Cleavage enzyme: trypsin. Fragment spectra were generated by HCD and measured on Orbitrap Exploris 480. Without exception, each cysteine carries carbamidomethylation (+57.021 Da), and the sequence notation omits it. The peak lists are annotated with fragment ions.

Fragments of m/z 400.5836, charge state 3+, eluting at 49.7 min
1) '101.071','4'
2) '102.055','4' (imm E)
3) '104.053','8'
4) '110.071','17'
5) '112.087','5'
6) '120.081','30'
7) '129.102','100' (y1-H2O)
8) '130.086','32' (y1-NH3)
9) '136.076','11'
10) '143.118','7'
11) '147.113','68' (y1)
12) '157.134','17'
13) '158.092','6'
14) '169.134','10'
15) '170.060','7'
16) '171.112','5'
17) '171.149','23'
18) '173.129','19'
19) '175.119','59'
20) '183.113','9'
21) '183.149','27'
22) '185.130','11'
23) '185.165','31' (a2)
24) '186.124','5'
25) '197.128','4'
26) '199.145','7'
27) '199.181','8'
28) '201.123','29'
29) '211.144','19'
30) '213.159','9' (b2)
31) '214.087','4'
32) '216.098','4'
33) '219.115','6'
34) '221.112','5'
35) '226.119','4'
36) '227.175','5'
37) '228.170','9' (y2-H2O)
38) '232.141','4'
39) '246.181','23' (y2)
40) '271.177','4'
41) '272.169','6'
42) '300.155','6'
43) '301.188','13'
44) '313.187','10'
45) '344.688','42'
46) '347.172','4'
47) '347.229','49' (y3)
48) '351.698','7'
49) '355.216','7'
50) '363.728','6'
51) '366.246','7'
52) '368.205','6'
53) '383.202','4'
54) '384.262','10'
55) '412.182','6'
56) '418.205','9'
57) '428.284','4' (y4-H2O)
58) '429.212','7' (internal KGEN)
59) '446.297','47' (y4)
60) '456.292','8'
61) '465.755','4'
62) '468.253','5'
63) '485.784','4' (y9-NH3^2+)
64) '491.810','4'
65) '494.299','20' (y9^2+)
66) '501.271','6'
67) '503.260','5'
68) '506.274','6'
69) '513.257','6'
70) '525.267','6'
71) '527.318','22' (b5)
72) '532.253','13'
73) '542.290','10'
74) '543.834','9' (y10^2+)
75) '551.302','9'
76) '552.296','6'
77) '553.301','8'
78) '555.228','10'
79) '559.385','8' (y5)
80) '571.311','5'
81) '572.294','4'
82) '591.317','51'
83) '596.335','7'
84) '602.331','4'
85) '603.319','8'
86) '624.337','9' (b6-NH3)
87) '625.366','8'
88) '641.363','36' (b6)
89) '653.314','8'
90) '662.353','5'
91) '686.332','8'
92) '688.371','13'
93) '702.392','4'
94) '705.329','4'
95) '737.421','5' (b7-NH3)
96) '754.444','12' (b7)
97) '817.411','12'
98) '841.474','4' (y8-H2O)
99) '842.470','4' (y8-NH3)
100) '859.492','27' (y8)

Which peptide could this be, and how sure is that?
* LVKGENLVTVK (0.99)